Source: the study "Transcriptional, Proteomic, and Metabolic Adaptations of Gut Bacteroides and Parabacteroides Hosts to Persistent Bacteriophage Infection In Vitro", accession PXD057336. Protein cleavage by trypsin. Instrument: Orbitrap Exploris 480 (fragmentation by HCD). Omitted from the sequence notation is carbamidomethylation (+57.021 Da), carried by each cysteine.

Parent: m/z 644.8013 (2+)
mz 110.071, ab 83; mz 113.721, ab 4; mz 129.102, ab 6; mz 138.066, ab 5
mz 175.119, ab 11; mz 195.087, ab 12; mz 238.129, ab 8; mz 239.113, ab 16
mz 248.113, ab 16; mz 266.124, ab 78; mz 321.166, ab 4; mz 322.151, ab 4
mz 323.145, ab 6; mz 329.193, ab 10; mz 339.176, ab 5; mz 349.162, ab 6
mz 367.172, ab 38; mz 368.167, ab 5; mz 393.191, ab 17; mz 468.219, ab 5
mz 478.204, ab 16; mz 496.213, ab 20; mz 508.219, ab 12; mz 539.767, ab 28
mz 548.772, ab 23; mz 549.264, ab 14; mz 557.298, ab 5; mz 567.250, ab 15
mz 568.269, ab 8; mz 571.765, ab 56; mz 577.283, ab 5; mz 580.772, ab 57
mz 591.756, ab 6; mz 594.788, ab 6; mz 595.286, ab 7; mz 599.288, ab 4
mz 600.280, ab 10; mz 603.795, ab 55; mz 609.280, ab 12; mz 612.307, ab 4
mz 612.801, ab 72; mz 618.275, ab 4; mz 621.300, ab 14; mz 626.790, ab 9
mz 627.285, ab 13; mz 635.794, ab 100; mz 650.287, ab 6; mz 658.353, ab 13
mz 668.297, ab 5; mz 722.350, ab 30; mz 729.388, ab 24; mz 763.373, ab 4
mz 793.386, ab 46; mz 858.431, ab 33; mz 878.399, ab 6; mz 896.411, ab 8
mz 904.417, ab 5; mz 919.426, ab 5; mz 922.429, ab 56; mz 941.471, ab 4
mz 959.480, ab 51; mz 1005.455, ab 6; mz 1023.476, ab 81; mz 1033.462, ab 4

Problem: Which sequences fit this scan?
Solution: AGHTEATIDM(+15.99)AR
How sure: 0.99

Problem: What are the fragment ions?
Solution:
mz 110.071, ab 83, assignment immonium H; mz 113.721, ab 4, assignment ?; mz 129.102, ab 6, assignment ?; mz 138.066, ab 5, assignment ?
mz 175.119, ab 11, assignment y(1); mz 195.087, ab 12, assignment GH internal; mz 238.129, ab 8, assignment a(3); mz 239.113, ab 16, assignment HT internal
mz 248.113, ab 16, assignment b(3)-H2O; mz 266.124, ab 78, assignment b(3); mz 321.166, ab 4, assignment ?; mz 322.151, ab 4, assignment ?
mz 323.145, ab 6, assignment ?; mz 329.193, ab 10, assignment y(3)-CH4SO; mz 339.176, ab 5, assignment a(4); mz 349.162, ab 6, assignment b(4)-H2O
mz 367.172, ab 38, assignment b(4); mz 368.167, ab 5, assignment ?; mz 393.191, ab 17, assignment y(3); mz 468.219, ab 5, assignment a(5)
mz 478.204, ab 16, assignment b(5)-H2O; mz 496.213, ab 20, assignment b(5); mz 508.219, ab 12, assignment y(4); mz 539.767, ab 28, assignment ?
mz 548.772, ab 23, assignment y(10)-CH4SO++; mz 549.264, ab 14, assignment ?; mz 557.298, ab 5, assignment ?; mz 567.250, ab 15, assignment b(6)
mz 568.269, ab 8, assignment ?; mz 571.765, ab 56, assignment y(10)-H2O++; mz 577.283, ab 5, assignment y(11)-CH4SO++; mz 580.772, ab 57, assignment y(10)++
mz 591.756, ab 6, assignment ?; mz 594.788, ab 6, assignment ?; mz 595.286, ab 7, assignment ?; mz 599.288, ab 4, assignment ?
mz 600.280, ab 10, assignment y(11)-H2O++; mz 603.795, ab 55, assignment ?; mz 609.280, ab 12, assignment y(11)++; mz 612.307, ab 4, assignment ?
mz 612.801, ab 72, assignment precursor-CH4SO++; mz 618.275, ab 4, assignment ?; mz 621.300, ab 14, assignment y(5); mz 626.790, ab 9, assignment ?
mz 627.285, ab 13, assignment ?; mz 635.794, ab 100, assignment precursor-H2O++; mz 650.287, ab 6, assignment b(7)-H2O; mz 658.353, ab 13, assignment y(6)-CH4SO
mz 668.297, ab 5, assignment b(7); mz 722.350, ab 30, assignment y(6); mz 729.388, ab 24, assignment y(7)-CH4SO; mz 763.373, ab 4, assignment b(8)-H2O
mz 793.386, ab 46, assignment y(7); mz 858.431, ab 33, assignment y(8)-CH4SO; mz 878.399, ab 6, assignment b(9)-H2O; mz 896.411, ab 8, assignment b(9)
mz 904.417, ab 5, assignment y(8)-H2O; mz 919.426, ab 5, assignment ?; mz 922.429, ab 56, assignment y(8); mz 941.471, ab 4, assignment ?
mz 959.480, ab 51, assignment y(9)-CH4SO; mz 1005.455, ab 6, assignment ?; mz 1023.476, ab 81, assignment y(9); mz 1033.462, ab 4, assignment ?

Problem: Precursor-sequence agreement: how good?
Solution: Since the calculated m/z is 644.8012, the error works out to +0.2 ppm.

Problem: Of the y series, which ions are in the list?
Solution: y1, y3, y4, y5, y6, y7, y8, y9, y10 and y11.